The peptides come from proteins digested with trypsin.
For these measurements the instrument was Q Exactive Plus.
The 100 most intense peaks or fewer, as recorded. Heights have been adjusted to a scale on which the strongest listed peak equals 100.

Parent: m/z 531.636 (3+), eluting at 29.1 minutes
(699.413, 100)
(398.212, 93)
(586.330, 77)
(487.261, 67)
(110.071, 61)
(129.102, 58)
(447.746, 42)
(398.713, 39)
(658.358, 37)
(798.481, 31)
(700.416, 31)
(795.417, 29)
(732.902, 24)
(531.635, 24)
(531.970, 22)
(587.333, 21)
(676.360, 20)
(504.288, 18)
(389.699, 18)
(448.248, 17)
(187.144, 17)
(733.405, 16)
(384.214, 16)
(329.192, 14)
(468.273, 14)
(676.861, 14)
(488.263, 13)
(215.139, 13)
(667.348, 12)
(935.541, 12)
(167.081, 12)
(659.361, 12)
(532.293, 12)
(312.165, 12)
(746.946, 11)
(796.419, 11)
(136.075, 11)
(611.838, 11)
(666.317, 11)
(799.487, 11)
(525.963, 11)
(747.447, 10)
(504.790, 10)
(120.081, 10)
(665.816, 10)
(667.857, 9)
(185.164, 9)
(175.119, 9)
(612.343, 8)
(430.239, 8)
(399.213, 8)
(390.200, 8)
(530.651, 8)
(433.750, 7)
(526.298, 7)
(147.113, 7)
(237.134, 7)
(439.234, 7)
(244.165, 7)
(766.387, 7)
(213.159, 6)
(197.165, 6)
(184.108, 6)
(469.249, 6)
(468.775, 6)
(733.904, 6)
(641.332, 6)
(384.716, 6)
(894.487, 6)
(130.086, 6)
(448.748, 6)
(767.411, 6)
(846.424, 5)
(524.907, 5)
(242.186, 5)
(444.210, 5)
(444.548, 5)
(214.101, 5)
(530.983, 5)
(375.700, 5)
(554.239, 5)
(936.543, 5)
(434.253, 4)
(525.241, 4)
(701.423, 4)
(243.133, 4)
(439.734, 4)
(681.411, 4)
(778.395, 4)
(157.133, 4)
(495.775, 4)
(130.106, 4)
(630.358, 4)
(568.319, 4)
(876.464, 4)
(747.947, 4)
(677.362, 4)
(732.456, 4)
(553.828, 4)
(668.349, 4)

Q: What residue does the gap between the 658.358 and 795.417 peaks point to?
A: Difference 137.059, in line with histidine (H) (residue mass 137.059).

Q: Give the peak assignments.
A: 175.119 -> y1; 329.192 -> y3; 430.239 -> y4; 487.261 -> y5; 586.330 -> y6; 699.413 -> y7; 798.481 -> y8; 935.541 -> y9; 468.273 -> y9^2+; 611.838 -> y12^2+; 676.360 -> y13^2+; 732.902 -> y14^2+; 242.186 -> b2; 658.358 -> b6; 795.417 -> b7; 398.212 -> b7^2+; 894.487 -> b8; 447.746 -> b8^2+; 504.288 -> b9^2+; 553.828 -> b10^2+; 312.165 -> y3-17; 469.249 -> y5-18; 568.319 -> y6-18; 641.332 -> b6-17; 778.395 -> b7-17; 389.699 -> b7-17^2+; 439.234 -> b8-17^2+; 495.775 -> b9-17^2+; 525.963 -> p-17^3+; 531.635 -> p^3+; 185.164 -> int VL-28; 213.159 -> int VL; 215.139 -> int LE-28; 237.134 -> int VH; 243.133 -> int LE; 110.071 -> imm. H; 390.200 -> b7-17^2+ 13C; 398.713 -> b7^2+ 13C; 399.213 -> b7^2+ 13C2; 439.734 -> b8-17^2+ 13C; 448.248 -> b8^2+ 13C; 448.748 -> b8^2+ 13C2; 468.775 -> y9^2+ 13C; 488.263 -> y5 13C; 504.790 -> b9^2+ 13C; 526.298 -> p-17^3+ 13C; 531.970 -> p^3+ 13C; 587.333 -> y6 13C; 612.343 -> y12^2+ 13C; 659.361 -> b6 13C; 676.861 -> y13^2+ 13C; 677.362 -> y13^2+ 13C2; 700.416 -> y7 13C; 701.423 -> y7 13C2; 733.405 -> y14^2+ 13C; 733.904 -> y14^2+ 13C2; 796.419 -> b7 13C; 799.487 -> y8 13C; 936.543 -> y9 13C

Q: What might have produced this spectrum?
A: KLEMGVHVLVGTPGR
How sure: 99%
Not ruled out: nothing close

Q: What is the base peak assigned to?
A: That peak, m/z 699.413, is y7: the last 7 residues (LVGTPGR), charge 1+.

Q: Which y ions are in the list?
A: y1, y3, y4, y5, y6, y7, y8, y9, y12, y13 and y14.

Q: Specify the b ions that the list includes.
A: b2, b6, b7, b8, b9 and b10.